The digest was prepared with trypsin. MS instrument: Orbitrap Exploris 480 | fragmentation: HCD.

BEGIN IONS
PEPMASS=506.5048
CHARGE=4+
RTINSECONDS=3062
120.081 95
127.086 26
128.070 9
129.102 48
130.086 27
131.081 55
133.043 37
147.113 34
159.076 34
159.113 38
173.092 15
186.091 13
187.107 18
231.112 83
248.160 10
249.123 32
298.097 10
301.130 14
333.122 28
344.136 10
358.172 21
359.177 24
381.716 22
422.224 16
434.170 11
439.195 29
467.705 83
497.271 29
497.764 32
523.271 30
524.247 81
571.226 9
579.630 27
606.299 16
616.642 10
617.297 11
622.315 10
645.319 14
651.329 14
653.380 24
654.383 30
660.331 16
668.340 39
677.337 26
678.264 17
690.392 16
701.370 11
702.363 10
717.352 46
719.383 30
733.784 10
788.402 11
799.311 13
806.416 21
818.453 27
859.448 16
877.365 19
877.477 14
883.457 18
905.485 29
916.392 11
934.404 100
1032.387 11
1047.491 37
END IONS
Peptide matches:
#1 ASQYRALSVLGC[Carbamidomethyl]GHTSSTK (0.99)
Modified residues: carbamidomethylation on C12
Intensity explained: 53%
Cleavages seen: 15 of 18
Peptide ends: one end was not made by the enzyme
Stretches of unproven order: Y4-R5, S8-V9
Peak labels: y1-18 (129.10), y1-17 (130.09), a2 (131.08), immonium C(cam) (133.04), y1 (147.11), b2 (159.08), internal SV-28 (159.11), internal SV (187.11), y2 (248.16), y7^2 (359.18), y4 (422.22), y8^2 (439.20), y9^2 (467.71), y5 (523.27), y10^2 (524.25), y16^3 (579.63), b5 (606.30), y12^2 (617.30), y17^3 (622.32), b12-17^2 (645.32), y18^3 (651.33), y6 (660.33), b6 (677.34), y7 (717.35), b8-18 (859.45), y9-18 (916.39), y9 (934.40), y10 (1047.49)